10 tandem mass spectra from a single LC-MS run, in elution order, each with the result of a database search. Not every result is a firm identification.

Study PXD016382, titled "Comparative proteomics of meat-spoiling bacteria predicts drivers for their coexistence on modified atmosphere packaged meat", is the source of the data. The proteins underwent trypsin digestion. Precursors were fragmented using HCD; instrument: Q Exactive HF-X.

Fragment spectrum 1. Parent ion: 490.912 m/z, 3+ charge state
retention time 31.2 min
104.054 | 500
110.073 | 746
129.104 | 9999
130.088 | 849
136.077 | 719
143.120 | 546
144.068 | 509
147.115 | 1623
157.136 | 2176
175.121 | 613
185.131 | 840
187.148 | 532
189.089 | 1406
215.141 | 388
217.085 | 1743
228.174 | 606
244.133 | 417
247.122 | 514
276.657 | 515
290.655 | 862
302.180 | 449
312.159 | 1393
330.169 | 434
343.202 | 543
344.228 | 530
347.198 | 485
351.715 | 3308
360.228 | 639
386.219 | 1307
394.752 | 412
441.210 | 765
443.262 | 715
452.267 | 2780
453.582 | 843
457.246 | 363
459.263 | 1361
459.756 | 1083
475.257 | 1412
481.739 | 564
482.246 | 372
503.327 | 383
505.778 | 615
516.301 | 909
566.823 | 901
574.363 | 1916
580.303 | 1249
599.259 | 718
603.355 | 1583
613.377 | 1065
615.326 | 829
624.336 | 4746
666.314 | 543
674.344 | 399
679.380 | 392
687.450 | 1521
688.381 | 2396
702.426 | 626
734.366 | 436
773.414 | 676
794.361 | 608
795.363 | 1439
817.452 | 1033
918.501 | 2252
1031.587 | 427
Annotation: none made
Match: no peptide assigned

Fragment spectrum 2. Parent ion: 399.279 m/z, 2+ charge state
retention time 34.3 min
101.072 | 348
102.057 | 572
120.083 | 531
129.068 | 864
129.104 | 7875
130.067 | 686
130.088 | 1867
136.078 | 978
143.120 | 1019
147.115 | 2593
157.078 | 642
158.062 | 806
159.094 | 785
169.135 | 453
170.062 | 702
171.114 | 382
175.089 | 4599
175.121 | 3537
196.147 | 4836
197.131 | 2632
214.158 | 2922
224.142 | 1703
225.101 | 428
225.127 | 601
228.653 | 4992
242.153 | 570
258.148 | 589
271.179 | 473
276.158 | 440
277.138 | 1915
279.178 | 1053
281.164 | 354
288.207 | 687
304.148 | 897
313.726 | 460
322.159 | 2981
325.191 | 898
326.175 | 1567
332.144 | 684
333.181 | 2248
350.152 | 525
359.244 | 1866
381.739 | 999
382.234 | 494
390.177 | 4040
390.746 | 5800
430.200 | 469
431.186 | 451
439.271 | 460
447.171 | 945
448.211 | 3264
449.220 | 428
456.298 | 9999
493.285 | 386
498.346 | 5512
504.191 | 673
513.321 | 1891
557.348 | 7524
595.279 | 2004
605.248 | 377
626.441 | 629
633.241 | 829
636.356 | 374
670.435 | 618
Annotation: y1+ (175.121); y2+ (288.207); y4+ (498.346); y5+ (626.441); y5++ (313.726); b2+ (171.114); y2-NH3+ (271.179); a2+ (143.120)
Match: GLKPILR with an M+1 precursor
Reliability: low, 50%
Lower-ranked matches: none

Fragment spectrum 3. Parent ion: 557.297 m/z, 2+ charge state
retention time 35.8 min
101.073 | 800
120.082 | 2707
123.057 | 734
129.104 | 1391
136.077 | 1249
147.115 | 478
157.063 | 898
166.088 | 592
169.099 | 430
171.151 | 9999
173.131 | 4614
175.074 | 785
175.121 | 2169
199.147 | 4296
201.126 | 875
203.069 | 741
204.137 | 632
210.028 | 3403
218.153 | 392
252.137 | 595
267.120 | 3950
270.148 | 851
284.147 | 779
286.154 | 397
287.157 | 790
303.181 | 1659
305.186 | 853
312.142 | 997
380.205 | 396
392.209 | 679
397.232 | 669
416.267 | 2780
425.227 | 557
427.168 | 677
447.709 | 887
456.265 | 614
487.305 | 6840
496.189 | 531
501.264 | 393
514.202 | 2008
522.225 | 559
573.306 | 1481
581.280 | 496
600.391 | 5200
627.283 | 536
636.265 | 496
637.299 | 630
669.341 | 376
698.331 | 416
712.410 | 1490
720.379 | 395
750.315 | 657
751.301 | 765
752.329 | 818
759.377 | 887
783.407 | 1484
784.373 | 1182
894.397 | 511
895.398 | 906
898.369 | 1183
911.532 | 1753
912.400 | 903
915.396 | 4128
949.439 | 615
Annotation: y1+ (147.115); y2+ (218.153); y8+ (783.407); y8++ (392.209); b2+ (199.147); y1-H2O+ (129.104); y2-NH3+ (201.126); a2+ (171.151)
Match: VVMPANPADAK with an M+1 precursor
Reliability: low, 60%
Lower-ranked matches: none

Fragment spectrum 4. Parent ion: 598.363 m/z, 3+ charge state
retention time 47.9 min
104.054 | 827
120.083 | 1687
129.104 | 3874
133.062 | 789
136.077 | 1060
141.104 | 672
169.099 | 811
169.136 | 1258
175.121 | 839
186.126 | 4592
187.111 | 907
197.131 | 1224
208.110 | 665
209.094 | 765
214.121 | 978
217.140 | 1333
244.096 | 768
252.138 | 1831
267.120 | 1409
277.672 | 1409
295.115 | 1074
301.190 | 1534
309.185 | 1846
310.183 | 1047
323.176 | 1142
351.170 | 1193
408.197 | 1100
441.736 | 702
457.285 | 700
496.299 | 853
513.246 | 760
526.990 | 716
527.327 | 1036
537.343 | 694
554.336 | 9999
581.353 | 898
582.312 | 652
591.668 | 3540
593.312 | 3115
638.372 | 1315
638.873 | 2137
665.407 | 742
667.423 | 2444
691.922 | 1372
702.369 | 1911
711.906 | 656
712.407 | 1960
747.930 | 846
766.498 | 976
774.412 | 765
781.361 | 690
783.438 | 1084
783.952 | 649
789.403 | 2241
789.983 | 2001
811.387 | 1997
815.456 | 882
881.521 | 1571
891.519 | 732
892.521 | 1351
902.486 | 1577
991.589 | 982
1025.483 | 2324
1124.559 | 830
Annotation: y7+ (815.456); y12++ (691.922); y14++ (789.983); b2+ (214.121); y1-H2O+ (129.104); a2+ (186.126); M immonium (104.054)
Match: NVPVIQVVKPQQAMLK with an M+1 precursor
Reliability: very low, 20%
Lower-ranked matches: LLNLKKGDSQILFFR with an M+1 precursor [very low, 5%]

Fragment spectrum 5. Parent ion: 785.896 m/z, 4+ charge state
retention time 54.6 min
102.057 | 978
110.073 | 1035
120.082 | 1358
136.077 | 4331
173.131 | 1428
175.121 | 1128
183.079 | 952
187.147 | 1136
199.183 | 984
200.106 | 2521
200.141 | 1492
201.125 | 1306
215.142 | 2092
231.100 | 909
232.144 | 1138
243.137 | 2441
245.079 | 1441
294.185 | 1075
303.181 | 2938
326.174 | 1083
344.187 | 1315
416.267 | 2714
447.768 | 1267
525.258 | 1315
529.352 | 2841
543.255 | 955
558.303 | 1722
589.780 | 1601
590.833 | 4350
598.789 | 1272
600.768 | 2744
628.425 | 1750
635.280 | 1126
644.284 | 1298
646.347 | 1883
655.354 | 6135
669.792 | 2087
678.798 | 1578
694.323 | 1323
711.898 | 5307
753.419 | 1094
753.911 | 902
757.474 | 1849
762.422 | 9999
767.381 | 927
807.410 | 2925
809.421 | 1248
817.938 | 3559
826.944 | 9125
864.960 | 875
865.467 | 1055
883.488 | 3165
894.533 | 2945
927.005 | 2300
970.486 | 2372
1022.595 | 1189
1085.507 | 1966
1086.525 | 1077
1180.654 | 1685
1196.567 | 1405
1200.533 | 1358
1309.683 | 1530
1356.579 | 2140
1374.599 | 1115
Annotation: y1+ (175.121); y2+ (232.144); y3+ (303.181); y4+ (416.267); y5+ (529.352); y6+ (628.425); y8+ (894.533); y8++ (447.768); y9+ (1022.595); y11+ (1180.654); y11++ (590.833); y12++ (655.354); y13++ (711.898); y14++ (762.422); y15++ (826.944); y16++ (883.488); y17++ (927.005); b2+ (200.106); b6+ (694.323); b7+ (807.410); b9+ (1085.507); b9++ (543.255); b10+ (1200.533); b10++ (600.768); b11++ (644.284); b12+ (1374.599); y12-H2O++ (646.347); y14-H2O++ (753.419); y14-NH3++ (753.911); y15-H2O++ (817.938); b2-NH3+ (183.079); b11-H2O++ (635.280); b12-H2O+ (1356.579); b12-H2O++ (678.798); internal SL-CO (173.131); internal TL-CO (187.147); internal SL (201.125); internal TL (215.142); internal ET (231.100); internal EL (243.137); internal LET-H2O (326.174); internal LET (344.187); E immonium (102.057); H immonium (110.073); Y immonium (136.077)
Match: AQELHDLYDDSSLETLESAQHEVIIAGR with an M+1 precursor
Reliability: very high, 99%
Lower-ranked matches: none
PTMs: none; Formula: C134H211N37O50; Cleavages seen: 20 of 27; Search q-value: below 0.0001; Protein match: Lysine--tRNA ligase (lysS, A0AB35G1K0)

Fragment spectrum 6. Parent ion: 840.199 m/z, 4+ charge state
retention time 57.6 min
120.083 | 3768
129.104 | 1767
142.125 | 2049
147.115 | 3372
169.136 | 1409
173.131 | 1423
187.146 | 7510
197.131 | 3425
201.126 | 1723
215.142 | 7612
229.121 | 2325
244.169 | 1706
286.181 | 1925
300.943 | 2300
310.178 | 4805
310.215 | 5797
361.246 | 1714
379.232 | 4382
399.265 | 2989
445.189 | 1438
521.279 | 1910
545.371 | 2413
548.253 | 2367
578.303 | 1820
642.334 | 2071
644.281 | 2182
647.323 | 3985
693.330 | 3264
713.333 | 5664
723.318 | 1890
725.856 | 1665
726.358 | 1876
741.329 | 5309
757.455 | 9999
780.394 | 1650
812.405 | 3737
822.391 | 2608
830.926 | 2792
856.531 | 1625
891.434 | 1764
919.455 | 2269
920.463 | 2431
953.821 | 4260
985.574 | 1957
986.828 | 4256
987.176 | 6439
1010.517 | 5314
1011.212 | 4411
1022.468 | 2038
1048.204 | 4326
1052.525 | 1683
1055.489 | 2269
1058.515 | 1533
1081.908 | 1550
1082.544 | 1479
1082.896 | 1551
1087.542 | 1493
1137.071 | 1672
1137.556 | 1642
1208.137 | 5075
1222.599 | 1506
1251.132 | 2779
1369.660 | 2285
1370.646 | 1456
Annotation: y1+ (147.115); y3+ (361.246); y5+ (545.371); y7+ (757.455); y7++ (379.232); y8+ (856.531); y9+ (985.574); y21++ (1208.137); y25+++ (953.821); y26+++ (986.828); y27+++ (1010.517); y28+++ (1048.204); y29+++ (1081.908); b2+ (215.142); b4+ (399.265); b20++ (1137.071); b22++ (1251.132); y1-H2O+ (129.104); b2-H2O+ (197.131); b3-H2O+ (310.215); a2+ (187.146); internal TV-CO (173.131); internal TV (201.126); internal DL (229.121); internal TLA (286.181); internal GYSH (445.189); F immonium (120.083)
Match: LTLAVGYSHPVDFEEREDLTVEVPDALTIK with an M+1 precursor
Reliability: high, 90%
Lower-ranked matches: none
PTMs: none; Formula: C151H238N36O50; Cleavages seen: 13 of 29; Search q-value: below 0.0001

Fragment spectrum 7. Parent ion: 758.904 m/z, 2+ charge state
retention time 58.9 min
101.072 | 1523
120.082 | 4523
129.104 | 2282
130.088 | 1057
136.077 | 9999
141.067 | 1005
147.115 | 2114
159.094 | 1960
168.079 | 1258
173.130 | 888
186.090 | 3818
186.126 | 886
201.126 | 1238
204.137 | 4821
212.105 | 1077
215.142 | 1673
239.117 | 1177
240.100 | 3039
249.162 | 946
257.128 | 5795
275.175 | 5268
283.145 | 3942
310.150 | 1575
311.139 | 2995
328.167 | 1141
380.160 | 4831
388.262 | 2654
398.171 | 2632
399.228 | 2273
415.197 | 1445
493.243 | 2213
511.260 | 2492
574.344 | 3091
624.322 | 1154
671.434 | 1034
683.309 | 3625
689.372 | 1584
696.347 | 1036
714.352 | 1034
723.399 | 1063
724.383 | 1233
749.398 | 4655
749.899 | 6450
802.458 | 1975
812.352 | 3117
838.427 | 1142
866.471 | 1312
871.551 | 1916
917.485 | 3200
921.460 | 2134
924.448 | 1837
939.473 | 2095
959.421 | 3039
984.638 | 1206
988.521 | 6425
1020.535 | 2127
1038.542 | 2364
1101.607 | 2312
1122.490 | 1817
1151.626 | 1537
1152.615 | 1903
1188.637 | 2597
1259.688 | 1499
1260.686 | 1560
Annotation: y1+ (147.115); y2+ (204.137); y3+ (275.175); y4+ (388.262); y5+ (574.344); y6+ (689.372); y7+ (802.458); y8+ (917.485); y9+ (988.521); y10+ (1101.607); y11+ (1188.637); y12+ (1259.688); b2+ (186.090); b3+ (257.128); b4+ (328.167); b5+ (415.197); b8+ (714.352); y1-H2O+ (129.104); y1-NH3+ (130.088); y2-H2O+ (186.126); b2-H2O+ (168.079); b3-H2O+ (239.117); b3-NH3+ (240.100); b4-NH3+ (311.139); b5-NH3+ (398.171); b6-NH3+ (511.260); b8-H2O+ (696.347); b10-H2O+ (924.448); a1+ (101.072); parent-H2O++ (749.398); parent-NH3++ (749.899); internal SL-CO (173.130); internal SL (201.126); W immonium (159.094); y12+ M+1 (1260.686)
Match: QGAASLADLDWLAGK with an M+1 precursor
Reliability: very high, 99%
Lower-ranked matches: none
PTMs: none; Formula: C67H106N18O22; Cleavages seen: 13 of 14; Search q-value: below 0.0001; Protein match: Acetolactate synthase AlsS (alsS, A0ABS7V238)

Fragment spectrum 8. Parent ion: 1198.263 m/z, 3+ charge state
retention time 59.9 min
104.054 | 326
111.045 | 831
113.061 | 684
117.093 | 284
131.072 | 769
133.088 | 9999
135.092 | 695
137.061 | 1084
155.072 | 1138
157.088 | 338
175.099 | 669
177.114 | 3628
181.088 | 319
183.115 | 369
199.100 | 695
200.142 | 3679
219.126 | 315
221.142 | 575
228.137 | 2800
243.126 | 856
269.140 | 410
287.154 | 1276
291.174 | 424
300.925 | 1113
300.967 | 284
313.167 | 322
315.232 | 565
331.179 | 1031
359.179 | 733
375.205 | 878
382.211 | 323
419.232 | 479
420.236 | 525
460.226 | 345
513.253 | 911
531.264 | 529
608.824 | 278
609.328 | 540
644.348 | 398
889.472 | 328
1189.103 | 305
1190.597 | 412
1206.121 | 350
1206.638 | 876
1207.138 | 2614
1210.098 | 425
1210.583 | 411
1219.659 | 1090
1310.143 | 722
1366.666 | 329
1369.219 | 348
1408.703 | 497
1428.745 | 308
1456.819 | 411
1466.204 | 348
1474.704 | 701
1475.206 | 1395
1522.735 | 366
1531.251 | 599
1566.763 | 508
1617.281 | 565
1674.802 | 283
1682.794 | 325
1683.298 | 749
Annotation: y10+ (1190.597); y21++ (1210.098); y23++ (1310.143); y24++ (1366.666); y26++ (1474.704); y27++ (1531.251); y28++ (1566.763); y29++ (1617.281); y30++ (1682.794); b2+ (228.137); b3+ (359.179); b4+ (460.226); b5+ (531.264); b6+ (644.348); y6-H2O++ (382.211); y25-NH3++ (1408.703); y26-NH3++ (1466.204); y27-NH3++ (1522.735); b5-H2O+ (513.253); a2+ (200.142); a3+ (331.179); M immonium (104.054); y26++ M+1 (1475.206); y30++ M+1 (1683.298)
Match: NIMTAIDTIAETQGHTIAYDELGNTHTYEQLK with an M+1 precursor
Reliability: high, 90%
Lower-ranked matches: none
PTMs: none; Formula: C155H243N41O55S; Cleavages seen: 9 of 31; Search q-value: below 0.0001

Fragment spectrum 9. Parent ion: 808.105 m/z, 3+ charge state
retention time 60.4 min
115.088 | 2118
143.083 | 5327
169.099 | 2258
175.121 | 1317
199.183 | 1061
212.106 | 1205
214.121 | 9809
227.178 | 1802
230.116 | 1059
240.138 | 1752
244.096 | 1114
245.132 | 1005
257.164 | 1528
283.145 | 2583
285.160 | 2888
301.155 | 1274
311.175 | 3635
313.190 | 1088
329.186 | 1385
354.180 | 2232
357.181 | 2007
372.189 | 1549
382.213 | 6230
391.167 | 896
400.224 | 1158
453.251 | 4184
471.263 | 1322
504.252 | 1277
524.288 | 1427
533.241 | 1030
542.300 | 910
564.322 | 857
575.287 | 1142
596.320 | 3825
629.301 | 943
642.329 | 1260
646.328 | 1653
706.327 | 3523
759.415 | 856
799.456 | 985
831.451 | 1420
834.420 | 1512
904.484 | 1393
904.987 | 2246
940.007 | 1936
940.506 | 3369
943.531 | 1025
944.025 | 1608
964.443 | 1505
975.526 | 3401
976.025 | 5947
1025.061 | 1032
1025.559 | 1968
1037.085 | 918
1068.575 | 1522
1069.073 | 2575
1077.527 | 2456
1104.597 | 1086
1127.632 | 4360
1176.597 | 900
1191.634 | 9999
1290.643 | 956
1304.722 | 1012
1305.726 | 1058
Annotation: y1+ (175.121); y6+ (706.327); y7+ (834.420); y10+ (1191.634); y10++ (596.320); y11+ (1304.722); y15++ (904.484); y16++ (940.007); y17++ (975.526); y18++ (1025.061); y19++ (1068.575); b2+ (143.083); b3+ (214.121); b4+ (285.160); b5+ (372.189); b6+ (471.263); b7+ (542.300); y6-CH4SO+ (642.329); y10-CH4SO+ (1127.632); y10-CH4SO++ (564.322); b5-H2O+ (354.180); b6-H2O+ (453.251); b7-H2O+ (524.288); a2+ (115.088); a4+ (257.164); internal LI-CO (199.183); internal AAS-H2O (212.106); internal LI (227.178); internal AAS (230.116); internal NE (244.096); internal PF (245.132); internal AAAS (301.155); internal AASV (329.186); internal NEL (357.181); internal FNE (391.167); internal FNEL (504.252); y15++ M+1 (904.987); y16++ M+1 (940.506); y17++ M+1 (976.025); y18++ M+1 (1025.559); y19++ M+1 (1069.073); y11+ M+1 (1305.726)
Match: AAAASVAAFNELIPFIKPGM[Oxidation]TER with an M+2 precursor
Reliability: moderate, 75%
Lower-ranked matches: AAAASVAAFNELIPFIKP[Oxidation]GMTER with an M+2 precursor [very low, 20%]

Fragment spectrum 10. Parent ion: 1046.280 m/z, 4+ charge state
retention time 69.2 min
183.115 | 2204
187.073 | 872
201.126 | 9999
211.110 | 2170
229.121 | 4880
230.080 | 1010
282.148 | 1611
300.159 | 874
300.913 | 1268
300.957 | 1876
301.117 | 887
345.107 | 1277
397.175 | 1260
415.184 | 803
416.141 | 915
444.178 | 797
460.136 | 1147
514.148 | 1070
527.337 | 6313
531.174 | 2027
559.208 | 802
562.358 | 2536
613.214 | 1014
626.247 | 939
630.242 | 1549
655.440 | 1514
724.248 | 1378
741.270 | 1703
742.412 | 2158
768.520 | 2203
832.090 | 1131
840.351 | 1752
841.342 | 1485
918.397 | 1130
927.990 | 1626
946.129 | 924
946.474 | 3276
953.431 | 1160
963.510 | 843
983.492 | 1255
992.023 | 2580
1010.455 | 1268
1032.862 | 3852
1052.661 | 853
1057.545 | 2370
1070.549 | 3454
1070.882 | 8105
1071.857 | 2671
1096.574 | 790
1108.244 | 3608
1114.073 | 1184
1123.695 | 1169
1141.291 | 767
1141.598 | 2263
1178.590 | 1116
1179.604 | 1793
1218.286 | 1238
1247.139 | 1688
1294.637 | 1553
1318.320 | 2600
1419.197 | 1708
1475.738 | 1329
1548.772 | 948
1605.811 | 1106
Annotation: y5+ (527.337); y6+ (655.440); y7+ (768.520); y10+ (1052.661); y11+ (1123.695); y11++ (562.358); y15++ (742.412); y19++ (927.990); y20++ (963.510); y21++ (992.023); y22++ (1057.545); y23++ (1114.073); y24++ (1178.590); y25++ (1247.139); y28+++ (946.129); y30++ (1548.772); y30+++ (1032.862); y31+++ (1070.549); y32+++ (1108.244); y33+++ (1141.291); y34+++ (1179.604); b2+ (229.121); b3+ (300.159); b4+ (415.184); y21-NH3++ (983.492); b2-H2O+ (211.110); b3-H2O+ (282.148); b4-H2O+ (397.175); b6-H2O+ (626.247); b7-H2O+ (741.270); b8-H2O+ (840.351); b8-NH3+ (841.342); b9-H2O+ (953.431); a2+ (201.126); internal AD (187.073); internal DN (230.080); internal ADN (301.117); internal DND (345.107); internal NDDV (444.178); internal DNDD (460.136); y31+++ M+1 (1070.882)
Match: EVADNDDVILFIDEVHEIMGAGNAEGGMDAGNILKPALAR with an M+2 precursor
Reliability: very high, 99%
Lower-ranked matches: none
PTMs: none; Formula: C179H287N49O62S2; Cleavages seen: 22 of 39; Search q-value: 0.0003